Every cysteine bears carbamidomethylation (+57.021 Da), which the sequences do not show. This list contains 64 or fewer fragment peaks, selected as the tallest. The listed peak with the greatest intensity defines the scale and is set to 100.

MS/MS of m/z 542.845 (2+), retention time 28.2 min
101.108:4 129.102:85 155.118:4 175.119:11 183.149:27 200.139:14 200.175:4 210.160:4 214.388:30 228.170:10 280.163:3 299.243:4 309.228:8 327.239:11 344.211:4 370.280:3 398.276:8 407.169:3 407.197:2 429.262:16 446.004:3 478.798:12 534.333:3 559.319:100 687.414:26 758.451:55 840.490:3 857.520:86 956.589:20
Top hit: KVVAKPVSTR (0.99)
PTMs: none
Formula: C48H89N15O13
Matched intensity: 73%
Stretches of unproven order: P6-T9
Fragment matches: a1 (101.108) | y1 (175.119) | int(AK) (200.139) | a2 (200.175) | b2-H2O (210.160) | b2 (228.170) | y5++ (280.163) | a3 (299.243) | b3-H2O (309.228) | b3 (327.239) | y6++ (344.211) | a4 (370.280) | b4 (398.276) | y8++ (429.262) | y9++ (478.798) | precursor-NH3++ (534.333) | y5 (559.319) | y6 (687.414) | y7 (758.451) | y8-NH3 (840.490) | y8 (857.520) | y9 (956.589)

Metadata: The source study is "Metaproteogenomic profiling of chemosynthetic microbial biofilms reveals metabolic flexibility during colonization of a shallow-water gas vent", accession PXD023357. Proteins extracted in Laemmli buffer with DTT, sonication, 95 °C, then urea; SDS-PAGE in-gel tryptic digest; label-free nanoLC-MS/MS on C18 with Q Exactive HF, data-dependent top-20 HCD; X!Tandem search against metagenomes. Protein digestion was performed with trypsin.